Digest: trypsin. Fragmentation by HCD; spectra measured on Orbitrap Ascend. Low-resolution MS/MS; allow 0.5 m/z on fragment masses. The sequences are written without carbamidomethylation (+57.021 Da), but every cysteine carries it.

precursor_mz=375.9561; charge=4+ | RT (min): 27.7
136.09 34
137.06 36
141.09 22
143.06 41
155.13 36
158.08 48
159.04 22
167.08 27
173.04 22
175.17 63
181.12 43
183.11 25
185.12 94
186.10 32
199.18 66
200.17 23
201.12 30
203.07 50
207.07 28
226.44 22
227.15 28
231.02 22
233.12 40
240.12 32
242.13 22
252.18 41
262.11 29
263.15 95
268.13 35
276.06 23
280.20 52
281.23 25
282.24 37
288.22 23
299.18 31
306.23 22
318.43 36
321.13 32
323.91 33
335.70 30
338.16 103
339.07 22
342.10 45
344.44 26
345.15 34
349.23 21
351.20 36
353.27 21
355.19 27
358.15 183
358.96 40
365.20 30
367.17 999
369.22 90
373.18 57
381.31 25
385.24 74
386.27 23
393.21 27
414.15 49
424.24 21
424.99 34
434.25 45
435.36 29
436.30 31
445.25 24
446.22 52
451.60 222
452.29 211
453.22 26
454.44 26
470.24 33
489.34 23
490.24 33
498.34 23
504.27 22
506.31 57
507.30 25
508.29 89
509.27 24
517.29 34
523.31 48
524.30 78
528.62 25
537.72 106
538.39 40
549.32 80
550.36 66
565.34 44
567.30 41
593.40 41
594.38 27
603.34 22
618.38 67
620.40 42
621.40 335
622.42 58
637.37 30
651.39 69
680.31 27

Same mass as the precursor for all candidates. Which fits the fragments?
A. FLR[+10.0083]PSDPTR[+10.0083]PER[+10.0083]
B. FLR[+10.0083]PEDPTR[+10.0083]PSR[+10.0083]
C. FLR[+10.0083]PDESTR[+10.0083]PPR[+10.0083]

The answer is B.

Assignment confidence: 0.99
Annotated peaks: y1+ 185.12, y3+ 369.22, y6++ 367.17, y9++ 537.72, y11+++ 452.29, b4+ 524.30, b4++ 263.15, y6-H2O++ 358.15